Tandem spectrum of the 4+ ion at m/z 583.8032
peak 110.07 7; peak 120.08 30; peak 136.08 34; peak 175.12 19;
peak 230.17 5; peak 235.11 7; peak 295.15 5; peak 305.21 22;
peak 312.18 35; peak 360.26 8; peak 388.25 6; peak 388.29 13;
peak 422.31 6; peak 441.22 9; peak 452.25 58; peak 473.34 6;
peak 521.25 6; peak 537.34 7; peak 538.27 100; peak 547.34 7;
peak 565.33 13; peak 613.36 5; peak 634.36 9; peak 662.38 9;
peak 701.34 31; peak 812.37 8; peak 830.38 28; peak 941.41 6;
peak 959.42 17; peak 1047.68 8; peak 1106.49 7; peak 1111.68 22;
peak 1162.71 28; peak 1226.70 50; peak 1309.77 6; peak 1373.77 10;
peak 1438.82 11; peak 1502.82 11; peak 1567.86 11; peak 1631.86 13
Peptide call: (tmtpro)-M(ox)INK(tmtpro)DFEEYPEHR
Confidence: 0.99
Mods: a TMTpro tag on the N-terminus, oxidation on M1 and a TMTpro tag on K4; Elemental formula: C91[13C]14H160N22[15N]4O31S; Precursor error: +1.0 ppm; Bond coverage: 11 of 12; Source protein: Exportin-1 (Xpo1, Q6P5F9); Protein positions: 833-845; Precursor neutral mass: 2331.184 Da; Termini: one end was not made by the enzyme
Marked peaks:
peak 110.07 7 = imm H; peak 120.08 30 = imm F; peak 136.08 34 = imm Y; peak 175.12 19 = y1;
peak 230.17 5 = unassigned; peak 235.11 7 = unassigned; peak 295.15 5 = y2-NH3; peak 305.21 22 = cleaved tag;
peak 312.18 35 = y2; peak 360.26 8 = unassigned; peak 388.25 6 = unassigned; peak 388.29 13 = unassigned;
peak 422.31 6 = unassigned; peak 441.22 9 = y3; peak 452.25 58 = b1; peak 473.34 6 = unassigned;
peak 521.25 6 = y4-NH3; peak 537.34 7 = a2; peak 538.27 100 = y4; peak 547.34 7 = b4-H2O++;
peak 565.33 13 = b2; peak 613.36 5 = unassigned; peak 634.36 9 = unassigned; peak 662.38 9 = int. NK(tmtpro)D;
peak 701.34 31 = y5; peak 812.37 8 = y6-H2O; peak 830.38 28 = y6; peak 941.41 6 = y7-H2O;
peak 959.42 17 = y7; peak 1047.68 8 = b4-CH4SO; peak 1106.49 7 = y8; peak 1111.68 22 = b4;
peak 1162.71 28 = b5-CH4SO; peak 1226.70 50 = b5; peak 1309.77 6 = b6-CH4SO; peak 1373.77 10 = b6;
peak 1438.82 11 = b7-CH4SO; peak 1502.82 11 = b7; peak 1567.86 11 = b8-CH4SO; peak 1631.86 13 = b8

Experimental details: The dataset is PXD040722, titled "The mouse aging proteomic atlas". Taxonomy: Mus musculus. Sample details: strain: C57BL/6J; genotype: wild type; mixed in run: ages 6, 15, 24 and 30 months. Digestion enzyme: trypsin. MS used: Orbitrap Fusion Lumos.